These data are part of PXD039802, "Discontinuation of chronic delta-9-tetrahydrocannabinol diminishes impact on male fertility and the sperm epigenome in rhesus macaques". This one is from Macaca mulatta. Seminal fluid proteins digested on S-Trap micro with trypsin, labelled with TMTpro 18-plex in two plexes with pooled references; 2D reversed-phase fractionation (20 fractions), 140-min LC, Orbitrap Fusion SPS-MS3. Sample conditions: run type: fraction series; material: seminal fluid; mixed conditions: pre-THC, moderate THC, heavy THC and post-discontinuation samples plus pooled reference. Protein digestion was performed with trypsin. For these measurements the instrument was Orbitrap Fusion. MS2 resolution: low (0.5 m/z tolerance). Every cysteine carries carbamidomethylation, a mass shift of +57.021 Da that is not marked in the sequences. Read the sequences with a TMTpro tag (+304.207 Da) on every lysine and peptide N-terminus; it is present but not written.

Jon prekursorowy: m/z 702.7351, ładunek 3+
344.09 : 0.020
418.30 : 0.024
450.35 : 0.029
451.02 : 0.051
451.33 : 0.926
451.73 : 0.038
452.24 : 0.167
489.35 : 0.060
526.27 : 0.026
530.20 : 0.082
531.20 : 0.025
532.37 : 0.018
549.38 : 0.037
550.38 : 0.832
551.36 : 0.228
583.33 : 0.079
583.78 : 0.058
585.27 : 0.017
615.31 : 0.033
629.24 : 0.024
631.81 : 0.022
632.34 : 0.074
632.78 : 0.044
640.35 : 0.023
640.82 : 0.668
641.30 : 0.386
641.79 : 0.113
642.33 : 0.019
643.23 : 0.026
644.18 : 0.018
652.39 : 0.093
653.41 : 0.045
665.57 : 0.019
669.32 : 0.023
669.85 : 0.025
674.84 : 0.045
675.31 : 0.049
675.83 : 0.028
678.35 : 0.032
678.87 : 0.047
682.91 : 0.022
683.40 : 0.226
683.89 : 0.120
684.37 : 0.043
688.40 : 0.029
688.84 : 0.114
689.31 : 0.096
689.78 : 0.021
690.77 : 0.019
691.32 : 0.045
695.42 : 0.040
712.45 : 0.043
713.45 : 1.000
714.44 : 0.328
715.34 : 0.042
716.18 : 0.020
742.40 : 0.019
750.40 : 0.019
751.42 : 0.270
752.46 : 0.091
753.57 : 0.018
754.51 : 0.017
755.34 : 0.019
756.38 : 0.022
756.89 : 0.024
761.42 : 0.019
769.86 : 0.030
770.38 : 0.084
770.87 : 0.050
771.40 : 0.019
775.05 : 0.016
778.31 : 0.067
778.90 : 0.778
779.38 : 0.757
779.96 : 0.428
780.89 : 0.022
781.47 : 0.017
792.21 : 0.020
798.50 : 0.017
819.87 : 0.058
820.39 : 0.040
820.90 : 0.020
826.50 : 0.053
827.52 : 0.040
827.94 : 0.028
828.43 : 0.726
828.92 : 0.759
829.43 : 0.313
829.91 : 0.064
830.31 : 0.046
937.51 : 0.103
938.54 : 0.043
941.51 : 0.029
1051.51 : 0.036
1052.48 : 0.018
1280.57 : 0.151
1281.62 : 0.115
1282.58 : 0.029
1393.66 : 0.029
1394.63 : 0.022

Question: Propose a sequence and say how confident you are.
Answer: LAYVWNNDIYVK, 99%

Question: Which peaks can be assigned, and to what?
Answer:
b1 418.30
y1 451.33
b2 489.35
b6(2+) 526.27
y2 550.38
y2 M+1 551.36
b7(2+) 583.33
b8(2+) 640.82
b3 652.39
b3 M+1 653.41
y8(2+) 678.35
b9-H2O(2+) or b9-NH3(2+) 688.84
y3-H2O 695.42
y3 713.45
y3 M+1 714.44
b4 751.42
b4 M+1 752.46
b10-H2O(2+) or b10-NH3(2+) 770.38
b10(2+) 778.90
y4 826.50
b11(2+) 828.92
b5 937.51
b5 M+1 938.54
y5 941.51
b6 1051.51
b6 M+1 1052.48
b8 1280.57
b8 M+1 1281.62
b9 1393.66
b9 M+1 1394.63

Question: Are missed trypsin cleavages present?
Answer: It has none.